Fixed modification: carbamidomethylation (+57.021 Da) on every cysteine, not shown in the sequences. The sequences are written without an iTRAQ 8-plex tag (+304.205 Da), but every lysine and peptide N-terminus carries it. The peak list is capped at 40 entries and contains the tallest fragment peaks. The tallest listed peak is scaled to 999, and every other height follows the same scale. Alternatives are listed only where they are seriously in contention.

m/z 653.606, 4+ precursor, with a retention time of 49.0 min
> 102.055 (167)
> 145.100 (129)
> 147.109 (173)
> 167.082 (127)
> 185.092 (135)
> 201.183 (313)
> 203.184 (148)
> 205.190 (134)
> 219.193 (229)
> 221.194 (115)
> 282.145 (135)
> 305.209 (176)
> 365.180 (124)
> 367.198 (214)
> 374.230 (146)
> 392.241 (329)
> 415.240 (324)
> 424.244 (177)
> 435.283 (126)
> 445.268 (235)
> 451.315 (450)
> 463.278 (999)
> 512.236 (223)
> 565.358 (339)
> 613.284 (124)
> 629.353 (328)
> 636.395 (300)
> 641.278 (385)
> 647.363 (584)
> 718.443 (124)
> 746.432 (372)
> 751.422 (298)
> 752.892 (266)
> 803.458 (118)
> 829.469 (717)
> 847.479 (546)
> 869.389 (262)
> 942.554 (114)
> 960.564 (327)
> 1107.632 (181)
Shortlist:
#1 SAPSVTLFPPSTEELN[Deamidated]ANK - near certain
PTMs: deamidation on N16
Molecular formula: C102[13C]14H187N27[15N]2O38
Monoisotopic mass: 2610.4002 Da
Cleavages seen: 11 of 18
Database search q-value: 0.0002
Neutral mass: 2610.395 Da
Identified fragments: 102.055 E immonium; 167.082 PS-H2O internal; 185.092 PS internal; 282.145 PPS internal; 305.209 intact tag; 392.241 b1; 424.244 y5-NH3 2+; 435.283 a2; 445.268 b2-H2O; 451.315 y1; 463.278 b2; 512.236 PPSTE internal; 565.358 y2; 629.353 b4-H2O; 636.395 y3; 641.278 PPSTEE internal; 647.363 b4; 746.432 b5; 751.422 y4; 752.892 y11 2+; 829.469 b6-H2O; 847.479 b6; 942.554 b7-H2O; 960.564 b7; 1107.632 b8

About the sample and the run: The specimen is from Capra hircus. Experimental condition: strain: Anhui white goat; material: ovary; itraq mix: prepubertal and pubertal ovaries. Enzyme: trypsin. Measurements were performed with Q Exactive HF as the instrument.